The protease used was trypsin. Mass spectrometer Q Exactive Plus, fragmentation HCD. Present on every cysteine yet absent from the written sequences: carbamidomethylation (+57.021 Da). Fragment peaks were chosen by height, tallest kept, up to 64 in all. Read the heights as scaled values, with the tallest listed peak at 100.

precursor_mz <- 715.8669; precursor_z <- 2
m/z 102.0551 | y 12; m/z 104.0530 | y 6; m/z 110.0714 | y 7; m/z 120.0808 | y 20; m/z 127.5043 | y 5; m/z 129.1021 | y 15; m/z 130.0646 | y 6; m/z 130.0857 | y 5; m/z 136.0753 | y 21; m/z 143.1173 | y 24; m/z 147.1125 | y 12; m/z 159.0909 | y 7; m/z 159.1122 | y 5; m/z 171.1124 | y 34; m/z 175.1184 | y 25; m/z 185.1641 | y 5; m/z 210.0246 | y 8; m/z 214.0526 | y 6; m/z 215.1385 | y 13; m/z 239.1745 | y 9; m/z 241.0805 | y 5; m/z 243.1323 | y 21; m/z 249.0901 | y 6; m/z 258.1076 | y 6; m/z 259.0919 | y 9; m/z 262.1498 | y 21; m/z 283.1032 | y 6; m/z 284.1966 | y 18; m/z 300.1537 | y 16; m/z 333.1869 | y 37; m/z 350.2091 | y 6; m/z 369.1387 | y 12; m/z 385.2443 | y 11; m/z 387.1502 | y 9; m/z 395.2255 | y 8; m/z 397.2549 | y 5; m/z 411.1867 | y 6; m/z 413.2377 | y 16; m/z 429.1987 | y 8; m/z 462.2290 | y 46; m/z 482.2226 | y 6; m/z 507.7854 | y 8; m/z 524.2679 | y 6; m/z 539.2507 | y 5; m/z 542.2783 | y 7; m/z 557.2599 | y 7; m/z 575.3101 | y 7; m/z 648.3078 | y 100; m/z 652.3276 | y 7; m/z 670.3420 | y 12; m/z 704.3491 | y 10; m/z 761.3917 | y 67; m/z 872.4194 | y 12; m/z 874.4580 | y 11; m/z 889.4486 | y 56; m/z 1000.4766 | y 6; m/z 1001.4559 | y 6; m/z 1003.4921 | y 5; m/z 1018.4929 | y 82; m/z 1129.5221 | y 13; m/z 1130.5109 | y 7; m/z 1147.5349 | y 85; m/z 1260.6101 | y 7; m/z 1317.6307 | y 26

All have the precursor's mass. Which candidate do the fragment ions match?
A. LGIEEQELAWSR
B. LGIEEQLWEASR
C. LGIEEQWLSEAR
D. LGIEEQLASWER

B.

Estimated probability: 99%
Matched peaks: 175.1184 [y1] | 262.1498 [y2] | 333.1869 [y3] | 462.2290 [y4] | 648.3078 [y5] | 761.3917 [y6] | 889.4486 [y7] | 1018.4929 [y8] | 1147.5349 [y9] | 1260.6101 [y10] | 1317.6307 [y11] | 171.1124 [b2] | 284.1966 [b3] | 413.2377 [b4] | 542.2783 [b5] | 670.3420 [b6] | 872.4194 [y7-NH3] | 1000.4766 [y8-H2O] | 1001.4559 [y8-NH3] | 1129.5221 [y9-H2O] | 1130.5109 [y9-NH3] | 395.2255 [b4-H2O] | 524.2679 [b5-H2O] | 652.3276 [b6-H2O] | 143.1173 [a2] | 385.2443 [a4] | 215.1385 [internal IE-CO] | 241.0805 [internal EE-H2O] | 243.1323 [internal IE] | 258.1076 [internal EQ] | 259.0919 [internal EE] | 300.1537 [internal GIE] | 369.1387 [internal EEQ-H2O] | 387.1502 [internal EEQ] | 429.1987 [internal GIEE] | 102.0551 [imm E] | 159.0909 [imm W]